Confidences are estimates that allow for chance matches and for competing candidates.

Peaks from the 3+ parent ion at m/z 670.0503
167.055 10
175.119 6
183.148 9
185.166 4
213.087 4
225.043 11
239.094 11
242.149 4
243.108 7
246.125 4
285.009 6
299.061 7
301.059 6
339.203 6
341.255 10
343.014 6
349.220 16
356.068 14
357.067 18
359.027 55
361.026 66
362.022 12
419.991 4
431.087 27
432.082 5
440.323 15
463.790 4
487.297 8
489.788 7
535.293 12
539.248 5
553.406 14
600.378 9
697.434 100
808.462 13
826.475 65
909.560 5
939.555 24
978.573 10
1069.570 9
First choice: KLVVINQNC[+57.0215]IEPLQALR
Match probability: 99%
Also possible: none
PTMs: carbamidomethylation on C9 | Error: -0.4 ppm | Measured neutral mass: 2007.129 Da | Stretches of unproven order: K1-V3, N6-N8, Q14-L16
Ions assigned: {"y1": 175.119, "y4": 487.297, "y5": 600.378, "y6": 697.434, "y6²⁺": 349.220, "y7": 826.475, "y8": 939.555, "b3": 341.255, "b4": 440.323, "b5": 553.406, "b8": 909.560, "b9": 1069.570, "b9²⁺": 535.293, "y7-H2O": 808.462, "int LQ": 242.149, "int NQ": 243.108, "int PLQ": 339.203}

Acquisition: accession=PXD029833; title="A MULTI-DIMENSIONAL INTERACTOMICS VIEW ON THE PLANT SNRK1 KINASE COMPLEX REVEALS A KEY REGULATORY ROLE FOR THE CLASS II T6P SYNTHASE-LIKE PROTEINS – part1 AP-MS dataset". Origin (species): Arabidopsis thaliana. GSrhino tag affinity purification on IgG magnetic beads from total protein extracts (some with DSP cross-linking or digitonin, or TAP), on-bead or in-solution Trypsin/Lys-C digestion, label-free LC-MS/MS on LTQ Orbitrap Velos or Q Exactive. Digestion protease: trypsin.